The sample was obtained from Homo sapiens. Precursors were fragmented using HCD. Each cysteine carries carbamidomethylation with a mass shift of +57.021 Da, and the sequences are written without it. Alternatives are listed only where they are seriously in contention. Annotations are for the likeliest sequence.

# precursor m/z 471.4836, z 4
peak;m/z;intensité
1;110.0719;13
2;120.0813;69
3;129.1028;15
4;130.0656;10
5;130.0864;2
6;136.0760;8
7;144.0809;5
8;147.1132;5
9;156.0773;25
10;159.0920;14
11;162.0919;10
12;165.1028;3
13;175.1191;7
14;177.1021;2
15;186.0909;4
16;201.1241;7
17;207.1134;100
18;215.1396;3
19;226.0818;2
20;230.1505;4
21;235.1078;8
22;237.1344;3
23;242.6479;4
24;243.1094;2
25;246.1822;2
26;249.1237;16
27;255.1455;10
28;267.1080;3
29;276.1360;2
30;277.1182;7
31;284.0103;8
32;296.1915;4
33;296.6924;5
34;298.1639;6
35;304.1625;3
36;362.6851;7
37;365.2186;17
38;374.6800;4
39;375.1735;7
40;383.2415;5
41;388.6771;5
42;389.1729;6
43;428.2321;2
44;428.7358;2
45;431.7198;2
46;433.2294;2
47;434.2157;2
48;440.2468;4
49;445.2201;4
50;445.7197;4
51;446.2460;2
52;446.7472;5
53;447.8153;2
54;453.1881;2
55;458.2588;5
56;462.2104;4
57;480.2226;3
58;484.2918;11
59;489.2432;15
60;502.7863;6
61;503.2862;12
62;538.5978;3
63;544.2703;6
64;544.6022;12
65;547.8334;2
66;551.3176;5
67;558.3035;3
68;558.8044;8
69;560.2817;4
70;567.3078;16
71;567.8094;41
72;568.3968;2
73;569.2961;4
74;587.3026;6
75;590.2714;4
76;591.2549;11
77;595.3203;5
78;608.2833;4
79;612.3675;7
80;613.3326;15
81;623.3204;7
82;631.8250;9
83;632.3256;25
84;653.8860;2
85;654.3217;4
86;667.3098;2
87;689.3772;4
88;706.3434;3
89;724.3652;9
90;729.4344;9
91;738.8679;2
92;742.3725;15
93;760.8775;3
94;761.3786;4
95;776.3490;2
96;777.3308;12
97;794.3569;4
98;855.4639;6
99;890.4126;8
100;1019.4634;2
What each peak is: 110.0719 [H immonium]; 120.0813 [F immonium]; 156.0773 [y1]; 159.0920 [W immonium]; 207.1134 [a2]; 230.1505 [int TK]; 235.1078 [b2]; 237.1344 [y2-H2O]; 242.6479 [y4++]; 243.1094 [int QN]; 255.1455 [y2]; 267.1080 [int HE]; 276.1360 [int FQ]; 298.1639 [y5-H2O++]; 362.6851 [y6-H2O++]; 383.2415 [y3]; 428.2321 [y7++]; 428.7358 [y7++ iso1]; 453.1881 [int HEW]; 458.2588 [int ETKV]; 480.2226 [int NVHE]; 484.2918 [y4]; 489.2432 [int FQNV]; 595.3203 [y5-H2O]; 613.3326 [y5]; 654.3217 [y10++]; 724.3652 [y6-H2O]; 742.3725 [y6]; 760.8775 [y12++]; 761.3786 [y12++ iso1]; 855.4639 [y7]
Candidate peptides:
1. SFQNVHEWLEETKVH: 99%
Molecular formula: C85H123N23O26 | Precursor mass error: +2.3 ppm | Backbone bonds with an ion: 10 of 14 | Order not shown by the fragments: S1-F2, N4-V5, H6-W8